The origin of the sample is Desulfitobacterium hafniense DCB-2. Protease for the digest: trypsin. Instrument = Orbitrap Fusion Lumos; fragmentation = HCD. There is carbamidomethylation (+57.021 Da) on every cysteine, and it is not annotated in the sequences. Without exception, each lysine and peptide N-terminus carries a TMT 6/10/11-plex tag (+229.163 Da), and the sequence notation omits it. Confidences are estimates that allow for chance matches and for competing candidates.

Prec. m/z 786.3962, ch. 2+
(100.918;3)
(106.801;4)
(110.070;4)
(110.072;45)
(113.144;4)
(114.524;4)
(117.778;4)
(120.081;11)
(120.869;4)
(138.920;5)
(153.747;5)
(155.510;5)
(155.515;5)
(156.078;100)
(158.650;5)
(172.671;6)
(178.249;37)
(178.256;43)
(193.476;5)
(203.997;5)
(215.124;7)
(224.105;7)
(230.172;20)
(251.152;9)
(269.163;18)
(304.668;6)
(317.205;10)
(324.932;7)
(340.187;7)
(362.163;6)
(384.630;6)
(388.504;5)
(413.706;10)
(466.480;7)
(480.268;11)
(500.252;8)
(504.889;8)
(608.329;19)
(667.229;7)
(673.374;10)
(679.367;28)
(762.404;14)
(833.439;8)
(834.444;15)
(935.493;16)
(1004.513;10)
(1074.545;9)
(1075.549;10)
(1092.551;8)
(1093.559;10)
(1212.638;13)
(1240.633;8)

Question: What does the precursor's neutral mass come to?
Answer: 1570.778 Da; that is (m/z − 1.00728) times 2.

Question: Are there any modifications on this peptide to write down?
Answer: Yes, it has oxidation on M5.

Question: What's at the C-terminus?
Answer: Histidine, i.e. H.

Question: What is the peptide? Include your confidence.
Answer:
* SYQAM[Oxidation]ATSAFLH, secure

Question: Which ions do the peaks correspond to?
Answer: imm H = 110.072, imm F = 120.081, y1 = 156.078, intact tag = 230.172, y2-H2O = 251.152, y2 = 269.163, b1 = 317.205, b2 = 480.268, b3 = 608.329, b4 = 679.367, b5-CH4SO = 762.404, b6-CH4SO = 833.439

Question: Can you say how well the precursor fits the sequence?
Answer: We calculate m/z 786.3899, so the error is +8.0 ppm.